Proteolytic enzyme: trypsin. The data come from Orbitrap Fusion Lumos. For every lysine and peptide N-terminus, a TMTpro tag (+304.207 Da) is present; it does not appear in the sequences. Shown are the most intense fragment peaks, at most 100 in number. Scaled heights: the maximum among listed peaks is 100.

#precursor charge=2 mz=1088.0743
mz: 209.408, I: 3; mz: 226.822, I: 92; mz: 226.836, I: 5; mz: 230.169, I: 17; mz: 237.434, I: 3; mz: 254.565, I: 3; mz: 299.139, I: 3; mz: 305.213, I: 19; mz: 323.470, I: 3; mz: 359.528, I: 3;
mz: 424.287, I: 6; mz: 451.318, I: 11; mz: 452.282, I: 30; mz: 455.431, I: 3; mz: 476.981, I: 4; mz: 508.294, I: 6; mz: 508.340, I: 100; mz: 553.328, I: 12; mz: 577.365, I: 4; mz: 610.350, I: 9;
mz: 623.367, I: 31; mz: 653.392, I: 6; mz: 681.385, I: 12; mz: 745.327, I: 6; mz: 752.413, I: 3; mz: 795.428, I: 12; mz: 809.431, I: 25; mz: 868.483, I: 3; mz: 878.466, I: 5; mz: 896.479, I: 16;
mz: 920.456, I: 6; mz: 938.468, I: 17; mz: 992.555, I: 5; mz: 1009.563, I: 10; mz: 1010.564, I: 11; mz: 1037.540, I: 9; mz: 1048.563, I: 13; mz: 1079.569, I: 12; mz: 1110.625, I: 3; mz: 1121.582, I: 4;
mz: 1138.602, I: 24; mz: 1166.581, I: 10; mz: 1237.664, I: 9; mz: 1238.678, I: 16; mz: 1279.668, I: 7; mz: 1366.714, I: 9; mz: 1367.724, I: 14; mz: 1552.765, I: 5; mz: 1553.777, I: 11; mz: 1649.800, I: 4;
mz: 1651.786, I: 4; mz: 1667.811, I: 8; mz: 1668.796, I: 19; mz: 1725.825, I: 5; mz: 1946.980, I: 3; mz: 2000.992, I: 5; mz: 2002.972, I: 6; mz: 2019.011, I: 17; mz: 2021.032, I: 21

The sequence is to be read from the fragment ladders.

Charge 2+ and m/z 1088.0743 put the neutral mass of the precursor at 2174.134 Da.

y series, reading in from the C-terminus, initial value water plus a proton (19.018):
y1 451.318: +432.300 = K(+304.21)
y2 508.340: +57.022 = G
y3 623.367: +115.027 = a gap consistent with D
y4 752.413: +129.046 = E
y5 809.431: +57.018 = G
y6 938.468: +129.037 = E
y7 1037.540: +99.072 = V
y8 1166.581: +129.041 = E
y9 1279.668: +113.087 = L/I
Whole peptide (MH+) minus the last y ion: 895.47 = a stretch that the mass alone does not identify

In the b series, reading runs from the N-terminus and begins at a proton (1.007):
b1 452.282: +451.275 = F with the terminal +304.21
b2 553.328: +101.046 = T
b3 610.350: +57.022 = G
b4 681.385: +71.035 = A
b5 795.428: +114.043 = N
b6 896.479: +101.051 = T
b7 1009.563: +113.084 = L/I
b8 1138.602: +129.039 = E
b9 1237.664: +99.062 = V
b10 1366.714: +129.050 = E
b12 1552.765: +186.051 = a gap that fits A + D, or E + G (order open)
b13 1667.811: +115.046 = a gap consistent with D
The gap from the last b ion to the whole peptide (MH+, less water) is 489.32, which corresponds to a gap that fits G + K(+304.21) (order open)

Putting the steps together: FTGANTLEVEGE[gap 115.046]GK. This is not a full sequence. Leu and Ile weigh the same, so both are written L.

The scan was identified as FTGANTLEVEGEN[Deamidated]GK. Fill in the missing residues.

115.046 = N[Deamidated] (calculated 115.027)
Total: 2174.135 Da calculated, 2174.134 Da from the precursor.

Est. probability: 99%
Matched peaks:
305.213: cleaved tag
424.287: a1
451.318: y1
452.282: b1
508.340: y2
553.328: b2
610.350: b3
623.367: y3
653.392: a4
681.385: b4
752.413: y4
795.428: b5
809.431: y5
868.483: a6
878.466: b6-H2O
896.479: b6
920.456: y6-H2O
938.468: y6
1009.563: b7
1010.564: b7 isotope
1037.540: y7
1079.569: p-NH3++
1121.582: b8-NH3
1138.602: b8
1166.581: y8
1237.664: b9
1279.668: y9
1366.714: b10
1367.724: b10 isotope
1552.765: b12
1649.800: b13-H2O
1667.811: b13